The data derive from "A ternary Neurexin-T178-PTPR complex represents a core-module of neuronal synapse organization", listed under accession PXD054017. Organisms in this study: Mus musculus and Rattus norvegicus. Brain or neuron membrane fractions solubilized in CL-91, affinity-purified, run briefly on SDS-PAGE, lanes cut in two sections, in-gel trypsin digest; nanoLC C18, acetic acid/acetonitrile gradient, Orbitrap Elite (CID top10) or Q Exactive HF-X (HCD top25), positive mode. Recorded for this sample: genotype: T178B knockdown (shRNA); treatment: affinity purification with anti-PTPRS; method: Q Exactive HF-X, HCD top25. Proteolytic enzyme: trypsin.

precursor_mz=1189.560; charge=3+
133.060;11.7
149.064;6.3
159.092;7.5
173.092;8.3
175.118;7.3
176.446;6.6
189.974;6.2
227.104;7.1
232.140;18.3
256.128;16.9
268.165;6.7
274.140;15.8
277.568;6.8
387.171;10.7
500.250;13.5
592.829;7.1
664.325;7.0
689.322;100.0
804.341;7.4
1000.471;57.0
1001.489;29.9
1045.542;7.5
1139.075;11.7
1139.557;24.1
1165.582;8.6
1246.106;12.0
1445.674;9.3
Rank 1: TATMLC(+57.02)AASGNPDPEITWFKDFLPVDPSASN(+0.98)GR
Chance of being right: 0.90
Next best: nothing close
Modified residues: carbamidomethylation on C6 and deamidation on N31
Explained intensity: 65%
Cleavages seen: 8 of 32
Peak assignments: 689.322 y7; 1000.471 y10; 232.140 y2; 256.128 b3-H2O; 274.140 b3; 500.250 b5-H2O; 1139.075 y20^2; 387.171 b4-H2O; 173.092 b2; 159.092 immonium W; 804.341 y8; 175.118 y1; 227.104 internal-PE